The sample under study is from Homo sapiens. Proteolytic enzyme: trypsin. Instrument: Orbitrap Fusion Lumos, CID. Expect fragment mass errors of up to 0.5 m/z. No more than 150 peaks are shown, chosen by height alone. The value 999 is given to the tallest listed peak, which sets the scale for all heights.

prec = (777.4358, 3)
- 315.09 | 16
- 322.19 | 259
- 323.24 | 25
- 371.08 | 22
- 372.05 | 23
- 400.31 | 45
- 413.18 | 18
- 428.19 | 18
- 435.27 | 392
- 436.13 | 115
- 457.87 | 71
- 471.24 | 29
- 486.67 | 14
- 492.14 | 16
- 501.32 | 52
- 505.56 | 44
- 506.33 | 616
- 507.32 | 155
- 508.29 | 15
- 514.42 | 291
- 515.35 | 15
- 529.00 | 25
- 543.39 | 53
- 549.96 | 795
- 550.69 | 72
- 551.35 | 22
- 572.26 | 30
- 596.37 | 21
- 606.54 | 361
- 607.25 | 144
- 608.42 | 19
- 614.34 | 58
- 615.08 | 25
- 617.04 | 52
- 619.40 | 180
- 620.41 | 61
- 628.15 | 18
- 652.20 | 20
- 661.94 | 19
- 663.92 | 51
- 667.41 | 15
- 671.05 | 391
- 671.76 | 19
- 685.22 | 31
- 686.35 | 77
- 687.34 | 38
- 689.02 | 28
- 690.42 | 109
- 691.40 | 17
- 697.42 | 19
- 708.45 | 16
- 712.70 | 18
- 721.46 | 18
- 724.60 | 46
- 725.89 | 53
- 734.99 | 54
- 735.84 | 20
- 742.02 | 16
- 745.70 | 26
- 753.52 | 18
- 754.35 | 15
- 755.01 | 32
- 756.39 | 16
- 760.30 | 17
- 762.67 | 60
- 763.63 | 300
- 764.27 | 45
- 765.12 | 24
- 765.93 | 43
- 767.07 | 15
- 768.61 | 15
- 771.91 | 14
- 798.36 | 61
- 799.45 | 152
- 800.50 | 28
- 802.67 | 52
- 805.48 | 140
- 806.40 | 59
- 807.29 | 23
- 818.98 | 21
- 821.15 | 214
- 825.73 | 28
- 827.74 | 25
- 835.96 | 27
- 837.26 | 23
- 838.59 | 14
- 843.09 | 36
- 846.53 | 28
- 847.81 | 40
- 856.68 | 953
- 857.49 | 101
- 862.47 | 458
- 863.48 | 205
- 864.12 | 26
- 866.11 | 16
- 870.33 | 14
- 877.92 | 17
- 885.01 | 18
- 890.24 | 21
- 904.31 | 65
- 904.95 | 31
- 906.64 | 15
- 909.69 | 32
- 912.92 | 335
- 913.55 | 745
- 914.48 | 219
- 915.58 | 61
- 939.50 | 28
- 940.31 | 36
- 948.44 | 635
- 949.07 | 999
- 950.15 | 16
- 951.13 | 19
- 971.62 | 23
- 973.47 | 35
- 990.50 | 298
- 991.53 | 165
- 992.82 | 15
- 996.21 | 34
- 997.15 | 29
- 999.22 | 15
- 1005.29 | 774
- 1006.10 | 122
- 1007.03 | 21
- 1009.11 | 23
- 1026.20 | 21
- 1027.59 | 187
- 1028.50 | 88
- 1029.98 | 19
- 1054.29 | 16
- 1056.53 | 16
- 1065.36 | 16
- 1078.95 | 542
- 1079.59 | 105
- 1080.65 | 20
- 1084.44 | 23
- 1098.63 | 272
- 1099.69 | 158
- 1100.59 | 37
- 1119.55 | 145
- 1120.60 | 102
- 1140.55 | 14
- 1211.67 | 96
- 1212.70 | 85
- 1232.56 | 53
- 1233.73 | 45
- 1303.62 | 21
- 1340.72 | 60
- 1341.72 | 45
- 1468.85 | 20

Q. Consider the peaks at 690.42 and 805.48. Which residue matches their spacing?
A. Measured gap 115.06 versus residue mass 115.03: a match to aspartate (D).

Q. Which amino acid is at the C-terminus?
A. R, that is, arginine.

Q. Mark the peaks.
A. 322.19 (y2+); 435.27 (y3+); 506.33 (y4+); 619.40 (y5+); 690.42 (y6+); 805.48 (y7+); 862.47 (y8+); 990.50 (y9+); 1119.55 (y10+); 1303.62 (y12+); 501.32 (b3+); 572.26 (b4+); 686.35 (b5+); 799.45 (b6+); 1027.59 (b8+); 514.42 (b8++); 1098.63 (b9+); 549.96 (b9++); 1211.67 (b10+); 606.54 (b10++); 1340.72 (b11+); 671.05 (b11++); 1468.85 (b12+); 763.63 (b13++); 821.15 (b14++); 856.68 (b15++); 912.92 (b16++); 948.44 (b17++); 1005.29 (b18++); 1078.95 (b19++); 973.47 (y9-NH3+); 436.13 (y3+ isotope); 507.32 (y4+ isotope); 620.41 (y5+ isotope); 687.34 (b5+ isotope); 691.40 (y6+ isotope); 800.50 (b6+ isotope); 806.40 (y7+ isotope); 863.48 (y8+ isotope); 991.53 (y9+ isotope); 1028.50 (b8+ isotope); 1099.69 (b9+ isotope); 1120.60 (y10+ isotope); 1212.70 (b10+ isotope); 1341.72 (b11+ isotope)

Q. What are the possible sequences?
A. (tmt)-SALANIDLALEQGDALALFR
P(correct): 99%
Also possible: none in contention